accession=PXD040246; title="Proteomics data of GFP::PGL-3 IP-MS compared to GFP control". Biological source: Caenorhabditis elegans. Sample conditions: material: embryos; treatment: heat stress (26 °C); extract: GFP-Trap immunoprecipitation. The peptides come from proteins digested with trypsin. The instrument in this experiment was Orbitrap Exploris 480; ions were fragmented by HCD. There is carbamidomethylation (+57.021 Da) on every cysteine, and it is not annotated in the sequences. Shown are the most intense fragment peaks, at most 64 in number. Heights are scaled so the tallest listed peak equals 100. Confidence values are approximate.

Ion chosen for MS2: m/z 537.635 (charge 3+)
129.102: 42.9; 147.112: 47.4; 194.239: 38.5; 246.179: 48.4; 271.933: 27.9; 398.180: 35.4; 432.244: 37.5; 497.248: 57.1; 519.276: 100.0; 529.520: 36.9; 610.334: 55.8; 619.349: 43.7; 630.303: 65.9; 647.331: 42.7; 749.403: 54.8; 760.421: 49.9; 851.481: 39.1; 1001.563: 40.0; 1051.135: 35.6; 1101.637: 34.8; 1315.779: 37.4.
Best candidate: IPYHVLQIQSGEVK
Confidence: confident, 99%
Formula: C74H119N19O21
Calculated monoisotopic mass: 1609.8828 Da
Backbone bonds with an ion: 9 of 13
Protein match: E3 ubiquitin-protein ligase UBR5 (ubr-5, G5EDT9)
Observed mass: 1609.883 Da
Fragment assignments:
y1-H2O	129.102
y1	147.112
y2	246.179
internal PYH	398.180
y4	432.244
internal PYHV	497.248
y5	519.276
b5	610.334
y11++	619.349
y6-NH3	630.303
y6	647.331
y13++	749.403
y7	760.421
b7	851.481
y9	1001.563